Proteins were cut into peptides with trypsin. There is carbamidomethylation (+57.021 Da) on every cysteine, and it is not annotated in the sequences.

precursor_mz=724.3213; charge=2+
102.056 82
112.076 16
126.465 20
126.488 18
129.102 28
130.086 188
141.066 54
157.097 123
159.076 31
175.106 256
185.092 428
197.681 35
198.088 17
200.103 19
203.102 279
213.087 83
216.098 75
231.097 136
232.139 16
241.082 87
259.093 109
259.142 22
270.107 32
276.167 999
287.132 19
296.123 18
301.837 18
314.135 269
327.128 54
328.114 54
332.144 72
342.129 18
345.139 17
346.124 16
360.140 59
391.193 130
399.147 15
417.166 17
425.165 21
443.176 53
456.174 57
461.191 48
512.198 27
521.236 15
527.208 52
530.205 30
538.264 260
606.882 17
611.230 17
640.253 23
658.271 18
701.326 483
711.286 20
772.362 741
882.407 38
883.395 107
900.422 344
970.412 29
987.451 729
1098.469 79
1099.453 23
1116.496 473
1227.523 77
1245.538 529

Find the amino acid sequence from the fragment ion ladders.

The precursor is at m/z 724.3213, its charge is 2+, and its neutral mass is 1446.628 Da.

From the C-terminus, the y series, with water plus one proton (19.018) as its origin:
y2 276.167: +257.149 = maybe E + K, or R + T; order not shown
y3 391.193: +115.026 = D
y4 538.264: +147.071 = F
y5 701.326: +163.062 = Y
y6 772.362: +71.036 = A
y7 900.422: +128.060 = Q
y8 987.451: +87.029 = S
y9 1116.496: +129.045 = E
y10 1245.538: +129.042 = E
From the last y ion to the intact peptide (MH+): 202.10 = maybe A + M, or T + T; order not shown

The b series is read from the N-terminus and starts from a proton (1.007):
b2 203.102: +202.095 = maybe A + M, or T + T; order not shown
b3 332.144: +129.042 = E
b4 461.191: +129.047 = E

What the steps support is <202.095>EESQAYFD<257.149>; they leave the rest open.

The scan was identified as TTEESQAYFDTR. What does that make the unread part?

202.095 Da is TT, whose residues add up to 202.095.
257.149 Da is TR, whose residues add up to 257.149.
The peptide's calculated mass is 1446.626 Da.

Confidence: 99%
Ions assigned:
m/z 276.167: y2
m/z 391.193: y3
m/z 538.264: y4
m/z 701.326: y5
m/z 772.362: y6
m/z 900.422: y7
m/z 987.451: y8
m/z 1116.496: y9
m/z 1245.538: y10
m/z 203.102: b2
m/z 332.144: b3
m/z 461.191: b4
m/z 259.142: y2-NH3
m/z 521.236: y4-NH3
m/z 882.407: y7-H2O
m/z 883.395: y7-NH3
m/z 1227.523: y10-H2O
m/z 185.092: b2-H2O
m/z 314.135: b3-H2O
m/z 443.176: b4-H2O
m/z 530.205: b5-H2O
m/z 658.271: b6-H2O
m/z 175.106: a2
m/z 198.088: int. SQ-H2O
m/z 200.103: int. QA
m/z 213.087: int. TE-H2O
m/z 216.098: int. SQ
m/z 231.097: int. TE
m/z 241.082: int. EE-H2O
m/z 259.093: int. EE
m/z 327.128: int. ESQ-H2O
m/z 328.114: int. EES-H2O
m/z 342.129: int. TEE-H2O
m/z 345.139: int. ESQ
m/z 346.124: int. EES
m/z 360.140: int. TEE
m/z 102.056: imm(E)